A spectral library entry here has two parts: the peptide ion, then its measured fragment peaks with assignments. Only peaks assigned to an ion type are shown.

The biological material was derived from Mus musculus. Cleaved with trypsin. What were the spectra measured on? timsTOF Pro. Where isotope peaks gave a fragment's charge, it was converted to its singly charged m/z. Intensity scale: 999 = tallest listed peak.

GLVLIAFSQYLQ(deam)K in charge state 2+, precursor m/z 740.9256
270.179	126	b3
298.211	88	int LIA
383.262	252	b4
389.233	74	y3
434.201	66	int AFSQ
526.229	58	int FSQY
552.300	215	y4
680.364	138	y5
767.390	307	y6
914.460	581	y7
985.501	999	y8
1098.577	423	y9
1211.653	85	y10
Match confidence: probable, 95%

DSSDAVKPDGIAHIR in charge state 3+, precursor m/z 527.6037
274.102	89	int SDA
425.257	112	y3
460.251	32	y13 3+
479.267	35	y4-NH3
496.296	180	y4
591.283	33	int PDGIAH
666.403	207	y6
681.371	23	y13-NH3 2+
781.425	51	y7
861.463	74	y8-NH3
878.484	999	y8
988.561	30	y9-H2O
1006.576	336	y9
1176.685	87	y11
1291.705	80	y12
1360.719	59	y13-H2O
1378.741	178	y13
1465.789	33	y14
Match confidence: secure, 99%

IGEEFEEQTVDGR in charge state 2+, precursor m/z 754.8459
272.158	201	a3
347.161	576	y3
411.185	232	b4-H2O
547.282	555	y5
689.294	234	y12-H2O 2+
745.855	205	precursor-H2O 2+
804.390	999	y7
933.422	960	y8
1080.501	508	y9
1209.549	304	y10
Match confidence: secure, 99%

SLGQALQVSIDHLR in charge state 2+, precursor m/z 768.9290
258.140	76	b3
368.198	59	b4-H2O
386.200	82	b4
425.258	289	y3
439.230	64	b5-H2O
457.241	207	b5
540.284	116	y4
570.325	107	b6
576.327	49	y10 2+
653.370	130	y5
740.403	999	y6
822.451	82	y7-NH3
839.475	630	y7
950.522	354	y8-NH3
967.534	990	y8
1063.584	112	y9-NH3
1080.619	752	y9
1151.668	248	y10
1336.751	141	y12
Match confidence: secure, 99%